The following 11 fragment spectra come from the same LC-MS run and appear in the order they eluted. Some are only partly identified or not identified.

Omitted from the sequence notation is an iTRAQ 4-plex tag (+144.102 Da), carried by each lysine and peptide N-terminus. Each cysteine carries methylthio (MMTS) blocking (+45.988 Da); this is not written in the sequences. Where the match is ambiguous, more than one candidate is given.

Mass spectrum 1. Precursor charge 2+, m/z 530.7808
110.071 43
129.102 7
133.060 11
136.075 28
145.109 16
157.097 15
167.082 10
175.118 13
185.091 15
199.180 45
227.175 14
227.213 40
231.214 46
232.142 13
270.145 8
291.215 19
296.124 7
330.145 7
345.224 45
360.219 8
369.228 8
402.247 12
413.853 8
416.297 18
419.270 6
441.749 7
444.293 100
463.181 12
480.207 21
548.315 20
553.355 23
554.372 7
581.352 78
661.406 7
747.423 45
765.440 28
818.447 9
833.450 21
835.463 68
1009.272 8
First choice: SIVHPSYN
Probability: 99%
Mass error: -0.0 ppm; Cleavages seen: 6 of 7; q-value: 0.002; From protein: Serine protease 1 (PRSS1, P00760); Residues the ladder does not order: P5-S6
Assigned peaks:
110.071 43 imm(H)
129.102 7 ?
133.060 11 y1+
136.075 28 imm(Y)
145.109 16 whole tag
157.097 15 internal-PS-CO
167.082 10 internal-PS-H2O
175.118 13 ?
185.091 15 internal-PS
199.180 45 ?
227.175 14 ?
227.213 40 ?
231.214 46 ?
232.142 13 b1+
270.145 8 ?
291.215 19 ?
296.124 7 y2+
330.145 7 ?
345.224 45 b2+
360.219 8 ?
369.228 8 ?
402.247 12 ?
413.853 8 ?
416.297 18 a3+
419.270 6 ?
441.749 7 ?
444.293 100 b3+
463.181 12 y4-NH3+
480.207 21 y4+
548.315 20 ?
553.355 23 a4+
554.372 7 ?
581.352 78 b4+
661.406 7 ?
747.423 45 b6-H2O+
765.440 28 b6+
818.447 9 ?
833.450 21 ?
835.463 68 ?
1009.272 8 ?

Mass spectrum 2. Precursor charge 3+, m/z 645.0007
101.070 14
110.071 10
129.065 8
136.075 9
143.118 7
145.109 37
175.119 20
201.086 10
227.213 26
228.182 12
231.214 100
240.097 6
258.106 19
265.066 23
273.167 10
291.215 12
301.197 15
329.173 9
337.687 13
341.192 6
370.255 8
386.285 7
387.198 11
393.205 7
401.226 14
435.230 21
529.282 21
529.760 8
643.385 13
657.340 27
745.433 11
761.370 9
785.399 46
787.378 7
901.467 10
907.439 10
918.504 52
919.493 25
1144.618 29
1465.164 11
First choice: QQQQQQVVEEDASK
Probability: 85%
Mass error: +0.5 ppm; Cleavages seen: 6 of 13; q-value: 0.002; From protein: SMP domain-containing protein (TRITD_7Av1G177100, A0A9R1BPY1); Residues the ladder does not order: Q6-S13
Assigned peaks:
101.070 14 imm(Q)
110.071 10 ?
129.065 8 ?
136.075 9 ?
143.118 7 ?
145.109 37 whole tag
175.119 20 ?
201.086 10 ?
227.213 26 ?
228.182 12 ?
231.214 100 ?
240.097 6 ?
258.106 19 ?
265.066 23 ?
273.167 10 b1+
291.215 12 y1+
301.197 15 ?
329.173 9 ?
337.687 13 ?
341.192 6 ?
370.255 8 ?
386.285 7 ?
387.198 11 ?
393.205 7 ?
401.226 14 b2+
435.230 21 ?
529.282 21 b3+
529.760 8 ?
643.385 13 ?
657.340 27 b4+
745.433 11 ?
761.370 9 ?
785.399 46 b5+
787.378 7 ?
901.467 10 ?
907.439 10 ?
918.504 52 ?
919.493 25 ?
1144.618 29 ?
1465.164 11 ?

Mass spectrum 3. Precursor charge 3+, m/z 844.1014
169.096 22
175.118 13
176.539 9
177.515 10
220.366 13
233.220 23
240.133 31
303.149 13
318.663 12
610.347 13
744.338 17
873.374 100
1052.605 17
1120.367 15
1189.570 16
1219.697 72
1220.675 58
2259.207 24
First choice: GGGEGGAGGEPAAGAAPAAAAQATLHIR
Probability: 60%
Assigned peaks:
169.096 22 internal-PA
175.118 13 y1+
176.539 9 ?
177.515 10 ?
220.366 13 ?
233.220 23 ?
240.133 31 internal-PAA
303.149 13 ?
318.663 12 ?
610.347 13 y12++
744.338 17 b9+
873.374 100 b10+
1052.605 17 ?
1120.367 15 ?
1189.570 16 ?
1219.697 72 y12+
1220.675 58 ?
2259.207 24 ?

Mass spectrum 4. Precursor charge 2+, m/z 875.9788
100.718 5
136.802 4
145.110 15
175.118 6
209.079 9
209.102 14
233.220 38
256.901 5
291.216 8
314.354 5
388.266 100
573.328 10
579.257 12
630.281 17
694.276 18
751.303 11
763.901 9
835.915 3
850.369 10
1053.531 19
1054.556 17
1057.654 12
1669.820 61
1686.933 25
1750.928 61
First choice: ASM[Oxidation]EDGVLTVTVPK
Probability: 90%
Mass error: +0.2 ppm; Cleavages seen: 6 of 13; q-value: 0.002; Residues the ladder does not order: A1-E4, L8-V12
Assigned peaks:
100.718 5 ?
136.802 4 ?
145.110 15 whole tag
175.118 6 ?
209.079 9 ?
209.102 14 ?
233.220 38 ?
256.901 5 ?
291.216 8 y1+
314.354 5 ?
388.266 100 y2+
573.328 10 ?
579.257 12 b4+
630.281 17 b5-CH4SO+
694.276 18 b5+
751.303 11 b6+
763.901 9 ?
835.915 3 ?
850.369 10 b7+
1053.531 19 ?
1054.556 17 ?
1057.654 12 y9+
1669.820 61 ?
1686.933 25 ?
1750.928 61 ?

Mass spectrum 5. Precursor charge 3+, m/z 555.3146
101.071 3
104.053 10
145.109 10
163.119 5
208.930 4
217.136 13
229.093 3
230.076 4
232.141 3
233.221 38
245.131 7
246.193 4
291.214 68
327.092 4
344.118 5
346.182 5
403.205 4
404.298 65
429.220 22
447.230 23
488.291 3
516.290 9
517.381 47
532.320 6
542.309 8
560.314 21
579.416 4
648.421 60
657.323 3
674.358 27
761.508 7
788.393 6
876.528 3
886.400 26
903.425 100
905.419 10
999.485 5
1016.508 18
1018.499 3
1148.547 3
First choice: SNTLNNDIMLIK
Probability: 99%
Mass error: +0.1 ppm; Cleavages seen: 11 of 11; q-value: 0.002; From protein: Serine protease 1 (PRSS1, P00760); Residues the ladder does not order: none
Assigned peaks:
101.071 3 ?
104.053 10 imm(M)
145.109 10 whole tag
163.119 5 ?
208.930 4 ?
217.136 13 internal-IM-CO
229.093 3 internal-NN
230.076 4 internal-ND
232.141 3 b1+
233.221 38 ?
245.131 7 internal-IM
246.193 4 ?
291.214 68 y1+
327.092 4 ?
344.118 5 internal-NND
346.182 5 b2+
403.205 4 ?
404.298 65 y2+
429.220 22 b3-H2O+
447.230 23 b3+
488.291 3 ?
516.290 9 ?
517.381 47 y3+
532.320 6 a4+
542.309 8 b4-H2O+
560.314 21 b4+
579.416 4 ?
648.421 60 y4+
657.323 3 b5-NH3+
674.358 27 b5+
761.508 7 y5+
788.393 6 b6+
876.528 3 y6+
886.400 26 b7-NH3+
903.425 100 b7+
905.419 10 ?
999.485 5 b8-NH3+
1016.508 18 b8+
1018.499 3 ?
1148.547 3 ?

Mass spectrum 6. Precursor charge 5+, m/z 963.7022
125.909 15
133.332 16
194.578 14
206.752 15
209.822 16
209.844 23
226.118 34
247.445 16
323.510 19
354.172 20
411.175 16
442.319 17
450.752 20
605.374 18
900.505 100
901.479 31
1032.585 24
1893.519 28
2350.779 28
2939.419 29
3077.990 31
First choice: no reliable match

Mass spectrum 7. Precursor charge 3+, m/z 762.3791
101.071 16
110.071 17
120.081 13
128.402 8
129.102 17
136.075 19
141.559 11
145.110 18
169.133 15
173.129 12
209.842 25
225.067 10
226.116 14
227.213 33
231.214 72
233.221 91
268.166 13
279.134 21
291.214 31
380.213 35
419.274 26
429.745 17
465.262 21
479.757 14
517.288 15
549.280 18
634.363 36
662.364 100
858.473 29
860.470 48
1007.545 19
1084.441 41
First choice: M[Oxidation]SLGLPVAATVN[Deamidated]CADNTGAK selected as M+1
Probability: 90%
Cleavages seen: 6 of 19; Residues the ladder does not order: M1-G4, P6-V11, N12-D15, N16-T17, G18-A19
Assigned peaks:
101.071 16 ?
110.071 17 ?
120.081 13 ?
128.402 8 ?
129.102 17 ?
136.075 19 ?
141.559 11 ?
145.110 18 whole tag
169.133 15 ?
173.129 12 ?
209.842 25 ?
225.067 10 ?
226.116 14 ?
227.213 33 ?
231.214 72 ?
233.221 91 ?
268.166 13 internal-GLP
279.134 21 ?
291.214 31 y1+
380.213 35 ?
419.274 26 y3+
429.745 17 ?
465.262 21 ?
479.757 14 ?
517.288 15 ?
549.280 18 b4+
634.363 36 y5+
662.364 100 b5+
858.473 29 ?
860.470 48 ?
1007.545 19 ?
1084.441 41 y9+

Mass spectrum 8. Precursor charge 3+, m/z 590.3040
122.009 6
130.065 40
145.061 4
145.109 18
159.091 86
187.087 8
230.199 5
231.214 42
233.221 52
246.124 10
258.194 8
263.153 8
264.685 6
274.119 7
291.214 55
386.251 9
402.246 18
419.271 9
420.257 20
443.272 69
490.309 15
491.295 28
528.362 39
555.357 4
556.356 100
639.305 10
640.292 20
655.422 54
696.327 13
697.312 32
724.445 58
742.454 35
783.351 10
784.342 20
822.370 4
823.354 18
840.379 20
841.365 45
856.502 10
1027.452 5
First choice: LQGIVSWGSGCAQ[Deamidated]K
Probability: 95%
Mass error: +0.6 ppm; Cleavages seen: 13 of 13; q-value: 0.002; From protein: Serine protease 1 (PRSS1, P00760); Residues the ladder does not order: none
Assigned peaks:
122.009 6 ?
130.065 40 ?
145.061 4 internal-GS
145.109 18 whole tag
159.091 86 imm(W)
187.087 8 ?
230.199 5 a1+
231.214 42 ?
233.221 52 ?
246.124 10 internal-SW-CO
258.194 8 b1+
263.153 8 ?
264.685 6 ?
274.119 7 internal-SW
291.214 55 y1+
386.251 9 b2+
402.246 18 y2-H2O+
419.271 9 ?
420.257 20 y2+
443.272 69 b3+
490.309 15 ?
491.295 28 y3+
528.362 39 a4+
555.357 4 ?
556.356 100 b4+
639.305 10 ?
640.292 20 y4+
655.422 54 b5+
696.327 13 ?
697.312 32 y5+
724.445 58 b6-H2O+
742.454 35 b6+
783.351 10 ?
784.342 20 y6+
822.370 4 ?
823.354 18 y7-H2O+
840.379 20 ?
841.365 45 y7+
856.502 10 ?
1027.452 5 y8+

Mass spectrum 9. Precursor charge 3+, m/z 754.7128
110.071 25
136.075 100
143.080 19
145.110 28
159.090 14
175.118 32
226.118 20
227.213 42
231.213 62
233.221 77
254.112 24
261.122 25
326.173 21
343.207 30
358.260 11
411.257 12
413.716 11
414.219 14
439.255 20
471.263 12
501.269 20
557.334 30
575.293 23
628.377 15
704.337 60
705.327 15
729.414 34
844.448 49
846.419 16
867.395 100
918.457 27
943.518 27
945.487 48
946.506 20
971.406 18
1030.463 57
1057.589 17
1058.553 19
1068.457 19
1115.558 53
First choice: AM[Oxidation]LDEYYVGDVDTATIPAR selected as M+2
Probability: 90%
Cleavages seen: 9 of 18; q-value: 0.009; Residues the ladder does not order: A1-V8, T15-I16, P17-A18
Assigned peaks:
110.071 25 ?
136.075 100 imm(Y)
143.080 19 ?
145.110 28 whole tag
159.090 14 ?
175.118 32 y1+
226.118 20 ?
227.213 42 ?
231.213 62 ?
233.221 77 ?
254.112 24 ?
261.122 25 ?
326.173 21 ?
343.207 30 y3+
358.260 11 ?
411.257 12 ?
413.716 11 ?
414.219 14 y8-NH3++
439.255 20 ?
471.263 12 ?
501.269 20 ?
557.334 30 y5+
575.293 23 ?
628.377 15 y6+
704.337 60 ?
705.327 15 ?
729.414 34 y7+
844.448 49 y8+
846.419 16 ?
867.395 100 ?
918.457 27 ?
943.518 27 y9+
945.487 48 ?
946.506 20 ?
971.406 18 ?
1030.463 57 ?
1057.589 17 ?
1058.553 19 y10+
1068.457 19 ?
1115.558 53 y11+

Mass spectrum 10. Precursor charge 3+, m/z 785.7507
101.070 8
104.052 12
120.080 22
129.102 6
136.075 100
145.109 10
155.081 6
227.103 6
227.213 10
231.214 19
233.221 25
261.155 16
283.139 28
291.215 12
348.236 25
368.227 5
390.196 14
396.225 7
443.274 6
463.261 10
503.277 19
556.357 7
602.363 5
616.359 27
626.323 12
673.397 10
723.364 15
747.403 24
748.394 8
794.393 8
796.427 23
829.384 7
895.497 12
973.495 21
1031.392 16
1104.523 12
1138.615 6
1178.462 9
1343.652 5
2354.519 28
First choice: NMIIMPEMIGSVVGIYN[Deamidated]GK
Probability: 99%
Mass error: +0.5 ppm; Cleavages seen: 13 of 18; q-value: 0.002; Residues the ladder does not order: N1-M2, P6-E7, G10-V12, G14-I15
Assigned peaks:
101.070 8 ?
104.052 12 imm(M)
120.080 22 ?
129.102 6 ?
136.075 100 imm(Y)
145.109 10 whole tag
155.081 6 ?
227.103 6 internal-PE
227.213 10 ?
231.214 19 ?
233.221 25 ?
261.155 16 ?
283.139 28 ?
291.215 12 y1+
348.236 25 y2+
368.227 5 ?
390.196 14 b2+
396.225 7 ?
443.274 6 ?
463.261 10 y3+
503.277 19 b3+
556.357 7 ?
602.363 5 ?
616.359 27 b4+
626.323 12 y4+
673.397 10 ?
723.364 15 ?
747.403 24 b5+
748.394 8 ?
794.393 8 ?
796.427 23 y6+
829.384 7 ?
895.497 12 y7+
973.495 21 b7+
1031.392 16 ?
1104.523 12 b8+
1138.615 6 y10+
1178.462 9 ?
1343.652 5 b11-H2O+
2354.519 28 ?

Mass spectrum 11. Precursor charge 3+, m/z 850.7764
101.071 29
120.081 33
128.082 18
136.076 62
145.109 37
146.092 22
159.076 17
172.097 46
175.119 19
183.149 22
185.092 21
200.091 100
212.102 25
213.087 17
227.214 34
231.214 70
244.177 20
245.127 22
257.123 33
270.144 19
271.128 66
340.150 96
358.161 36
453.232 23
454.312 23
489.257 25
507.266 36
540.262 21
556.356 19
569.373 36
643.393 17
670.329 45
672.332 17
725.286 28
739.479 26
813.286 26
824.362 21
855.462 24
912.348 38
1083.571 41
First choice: VALQSPDVELVAVNDPFITTDY
Probability: 45%
Assigned peaks:
101.071 29 imm(Q)
120.081 33 imm(F)
128.082 18 ?
136.076 62 imm(Y)
145.109 37 whole tag
146.092 22 ?
159.076 17 ?
172.097 46 ?
175.119 19 ?
183.149 22 ?
185.092 21 ?
200.091 100 ?
212.102 25 ?
213.087 17 ?
227.214 34 ?
231.214 70 ?
244.177 20 b1+
245.127 22 ?
257.123 33 ?
270.144 19 ?
271.128 66 ?
340.150 96 ?
358.161 36 ?
453.232 23 ?
454.312 23 ?
489.257 25 ?
507.266 36 ?
540.262 21 ?
556.356 19 b4+
569.373 36 ?
643.393 17 b5+
670.329 45 ?
672.332 17 ?
725.286 28 ?
739.479 26 ?
813.286 26 ?
824.362 21 ?
855.462 24 b7+
912.348 38 ?
1083.571 41 b9+

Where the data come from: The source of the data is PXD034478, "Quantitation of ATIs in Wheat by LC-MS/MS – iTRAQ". Species listed for the study: Triticum aestivum and Triticum turgidum subsp. durum. Flour extracted with 50% 1-propanol/Tris/DTT (total extractable protein), acetone precipitation, trypsin digestion, iTRAQ 4-plex labelling, high-pH RP fractionation into 12 fractions, nanoLC on PepMap C18 with Q Exactive HF DDA. Recorded for this sample: material: wholemeal flour (grain); extract: total extractable protein (50% 1-propanol, Tris-HCl, DTT), tryptic peptides; itraq mix: control cultivar (114, 116) and ATI-silenced line (115, 117). Proteolysis was carried out with trypsin. The peptides were measured on Q Exactive HF.